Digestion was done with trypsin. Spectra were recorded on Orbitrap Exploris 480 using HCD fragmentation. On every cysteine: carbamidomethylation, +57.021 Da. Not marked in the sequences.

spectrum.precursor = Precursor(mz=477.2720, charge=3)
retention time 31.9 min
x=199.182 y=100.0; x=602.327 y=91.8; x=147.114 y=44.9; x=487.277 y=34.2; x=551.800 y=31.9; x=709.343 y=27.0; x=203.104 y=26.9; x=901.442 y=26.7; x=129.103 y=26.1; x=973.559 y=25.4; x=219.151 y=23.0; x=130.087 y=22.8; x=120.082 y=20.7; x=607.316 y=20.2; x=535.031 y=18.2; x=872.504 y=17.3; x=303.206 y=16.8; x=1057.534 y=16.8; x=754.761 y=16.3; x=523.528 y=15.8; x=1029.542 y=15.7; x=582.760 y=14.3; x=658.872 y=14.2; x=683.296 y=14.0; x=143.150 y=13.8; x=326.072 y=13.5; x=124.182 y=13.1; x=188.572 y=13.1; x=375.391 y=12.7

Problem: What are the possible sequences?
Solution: LLTETLGRQDGVK
Estimated confidence: almost certain, 99%

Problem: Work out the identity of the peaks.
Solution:
m/z 199.182: a(2)
m/z 602.327: y(11)(2+)
m/z 147.114: y(1)
m/z 487.277: y(9)(2+)
m/z 551.800: y(10)(2+)
m/z 129.103: y(1)-18
m/z 973.559: y(9)
m/z 130.087: y(1)-17
m/z 872.504: y(8)
m/z 303.206: y(3)
m/z 658.872: y(12)(2+)

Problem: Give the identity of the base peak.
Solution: It is a(2) at m/z 199.182: the first 2 residues (LL), charge 1+, minus CO.

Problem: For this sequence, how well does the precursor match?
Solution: The computed m/z is 477.2718; the error is therefore +0.4 ppm.

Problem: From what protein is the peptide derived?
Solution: Cleavage and polyadenylation specificity factor subunit 5 (LOC113508922, A0A7E5X3X5), residues 124 to 136.

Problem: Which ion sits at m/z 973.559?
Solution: For m/z 973.559, the assignment is y(9): the last 9 residues (TLGRQDGVK), charge 1+.